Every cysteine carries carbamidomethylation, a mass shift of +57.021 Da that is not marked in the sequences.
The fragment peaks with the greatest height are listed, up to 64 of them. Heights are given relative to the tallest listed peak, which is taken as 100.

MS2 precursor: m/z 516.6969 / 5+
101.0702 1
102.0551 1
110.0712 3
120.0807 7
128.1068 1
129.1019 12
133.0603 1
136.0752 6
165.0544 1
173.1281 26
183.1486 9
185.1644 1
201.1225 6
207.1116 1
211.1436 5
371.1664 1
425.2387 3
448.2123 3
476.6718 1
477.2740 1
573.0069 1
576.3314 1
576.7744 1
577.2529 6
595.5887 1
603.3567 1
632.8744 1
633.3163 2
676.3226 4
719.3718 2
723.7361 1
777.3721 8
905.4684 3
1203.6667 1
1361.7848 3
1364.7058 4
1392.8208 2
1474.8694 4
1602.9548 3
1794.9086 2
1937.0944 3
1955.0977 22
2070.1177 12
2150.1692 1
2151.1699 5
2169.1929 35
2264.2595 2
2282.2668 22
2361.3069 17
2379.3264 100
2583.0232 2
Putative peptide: SLPLVDTHSKRTLLIKTVETRDG
How sure: high
Molecular formula: C112H195N33O36
Calculated monoisotopic mass: 2578.4442 Da
Explained intensity: 82%
Bond coverage: 11 of 22
From protein: Vimentin (Vim, P20152)
Species: Mus musculus
Fragment annotation:
- 448.2123: y4
- 577.2529: y5
- 676.3226: y6
- 777.3721: y7
- 905.4684: y8
- 573.0069: y15+++
- 1955.0977: y17
- 2070.1177: y18
- 2169.1929: y19
- 723.7361: y19+++
- 2282.2668: y20
- 2379.3264: y21
- 476.6718: y21^5
- 201.1225: b2
- 1937.0944: y17-H2O
- 2151.1699: y19-H2O
- 2264.2595: y20-H2O
- 2361.3069: y21-H2O
- 173.1281: a2
- 183.1486: int. LP-CO
- 211.1436: int. LP
- 425.2387: int. PLVD
- 102.0551: imm(E)
- 110.0712: imm(H)

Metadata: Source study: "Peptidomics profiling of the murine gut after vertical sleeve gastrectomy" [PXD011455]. Source species: Mus musculus. These peptides were analyzed without prior protease digestion. What were the spectra measured on? Q Exactive.